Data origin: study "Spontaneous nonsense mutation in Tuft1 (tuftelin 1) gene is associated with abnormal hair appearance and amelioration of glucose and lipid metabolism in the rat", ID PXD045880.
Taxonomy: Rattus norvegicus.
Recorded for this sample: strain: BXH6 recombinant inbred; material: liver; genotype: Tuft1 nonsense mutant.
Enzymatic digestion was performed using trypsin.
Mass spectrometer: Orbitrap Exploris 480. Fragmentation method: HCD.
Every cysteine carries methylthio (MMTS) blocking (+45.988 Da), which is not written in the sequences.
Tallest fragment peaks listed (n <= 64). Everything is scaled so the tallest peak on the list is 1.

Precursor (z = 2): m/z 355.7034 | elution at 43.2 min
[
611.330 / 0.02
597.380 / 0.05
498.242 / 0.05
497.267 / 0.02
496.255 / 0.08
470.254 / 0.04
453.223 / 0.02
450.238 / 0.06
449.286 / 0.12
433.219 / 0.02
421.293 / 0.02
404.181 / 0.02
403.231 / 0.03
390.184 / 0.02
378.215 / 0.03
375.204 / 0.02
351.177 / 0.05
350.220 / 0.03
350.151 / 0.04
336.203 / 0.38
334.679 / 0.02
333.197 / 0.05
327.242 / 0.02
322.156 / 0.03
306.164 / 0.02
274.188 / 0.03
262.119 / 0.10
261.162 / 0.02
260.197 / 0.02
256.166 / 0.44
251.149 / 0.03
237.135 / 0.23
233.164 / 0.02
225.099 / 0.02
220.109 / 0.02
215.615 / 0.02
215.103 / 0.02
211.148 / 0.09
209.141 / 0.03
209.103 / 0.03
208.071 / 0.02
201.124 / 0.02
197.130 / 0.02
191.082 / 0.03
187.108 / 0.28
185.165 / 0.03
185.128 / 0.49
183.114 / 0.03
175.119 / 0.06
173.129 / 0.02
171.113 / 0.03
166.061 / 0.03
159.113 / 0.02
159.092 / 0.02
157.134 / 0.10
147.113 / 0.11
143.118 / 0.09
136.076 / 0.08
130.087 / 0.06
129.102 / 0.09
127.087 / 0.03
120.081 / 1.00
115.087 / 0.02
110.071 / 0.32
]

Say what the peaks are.
147.113 is y1; 611.330 is y6; 306.164 is y6++; 237.135 is b2; 351.177 is b4; 450.238 is b5; 129.102 is y1-H2O; 130.087 is y1-NH3; 209.141 is a2; 110.071 is immonium H

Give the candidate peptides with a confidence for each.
{"VHGGVNK": "very likely, 95%"}